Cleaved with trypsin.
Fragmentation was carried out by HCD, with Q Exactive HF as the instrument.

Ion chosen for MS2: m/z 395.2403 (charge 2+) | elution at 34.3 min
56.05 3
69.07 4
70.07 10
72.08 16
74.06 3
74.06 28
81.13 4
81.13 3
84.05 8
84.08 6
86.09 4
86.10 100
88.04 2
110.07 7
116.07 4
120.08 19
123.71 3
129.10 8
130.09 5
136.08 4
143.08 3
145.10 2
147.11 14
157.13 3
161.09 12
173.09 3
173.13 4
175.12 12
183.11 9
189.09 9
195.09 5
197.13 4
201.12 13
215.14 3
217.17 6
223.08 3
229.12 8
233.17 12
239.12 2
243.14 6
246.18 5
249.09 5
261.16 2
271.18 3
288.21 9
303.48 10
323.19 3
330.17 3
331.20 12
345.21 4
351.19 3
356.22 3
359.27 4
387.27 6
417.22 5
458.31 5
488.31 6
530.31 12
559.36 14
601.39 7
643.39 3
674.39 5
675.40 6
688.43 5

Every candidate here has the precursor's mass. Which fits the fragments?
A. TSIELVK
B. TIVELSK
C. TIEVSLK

(A)

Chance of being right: 99%
Fragment matches:
72.08  immonium V
74.06  a1
84.05  immonium E-H2O
84.08  immonium K-NH3
86.10  immonium L/I
129.10  y1-H2O
130.09  y1-NH3
147.11  y1
161.09  a2
173.13  internal-SI-CO
183.11  internal-SI-H2O
189.09  b2
201.12  internal-SI
215.14  internal-IE-CO
243.14  internal-IE
246.18  y2
330.17  internal-SIE
356.22  internal-IEL
359.27  y3
488.31  y4
601.39  y5
688.43  y6